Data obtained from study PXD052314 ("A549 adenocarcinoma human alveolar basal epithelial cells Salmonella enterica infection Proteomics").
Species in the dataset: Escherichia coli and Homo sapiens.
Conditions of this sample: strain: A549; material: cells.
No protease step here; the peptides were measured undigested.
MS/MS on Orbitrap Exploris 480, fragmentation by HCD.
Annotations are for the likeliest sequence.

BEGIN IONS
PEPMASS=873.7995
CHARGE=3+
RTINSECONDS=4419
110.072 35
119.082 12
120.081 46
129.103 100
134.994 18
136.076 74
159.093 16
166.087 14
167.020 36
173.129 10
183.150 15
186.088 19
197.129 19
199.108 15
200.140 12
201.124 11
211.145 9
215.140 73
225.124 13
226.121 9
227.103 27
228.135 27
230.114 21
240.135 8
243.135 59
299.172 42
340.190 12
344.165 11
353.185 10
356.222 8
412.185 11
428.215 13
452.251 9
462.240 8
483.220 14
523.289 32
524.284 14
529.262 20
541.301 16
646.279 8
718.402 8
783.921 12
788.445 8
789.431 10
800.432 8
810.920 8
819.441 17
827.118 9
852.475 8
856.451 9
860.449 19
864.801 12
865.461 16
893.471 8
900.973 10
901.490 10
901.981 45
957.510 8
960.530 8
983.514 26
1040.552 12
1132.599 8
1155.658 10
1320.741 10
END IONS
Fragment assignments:
  166.087 y1
  1320.741 y12
  901.981 y17²⁺
  983.514 y18²⁺
  1132.599 y21²⁺
  243.135 b2
  356.222 b3
  541.301 b5
  893.471 y17-NH3²⁺
  225.124 b2-H2O
  452.251 b4-H2O
  523.289 b5-H2O
  215.140 a2
  299.172 internal INA
  412.185 internal PEGQ
  462.240 internal NALY
  483.220 internal PEGQA
  120.081 immonium F
  136.076 immonium Y
Leading candidate: ELINALYPEGQAPVKKIQASTMAF (high)
Mods: none
Molecular formula: C119H191N29O35S
Error: -0.4 ppm
Bonds covered: 7 of 23
Protein match: Transgelin-2 (TAGLN2, P37802)
Position in protein: 64-87
Protein's organism: Homo sapiens
Residues the ladder does not order: E1-L2, N4-A5, P8-A12, P13-A23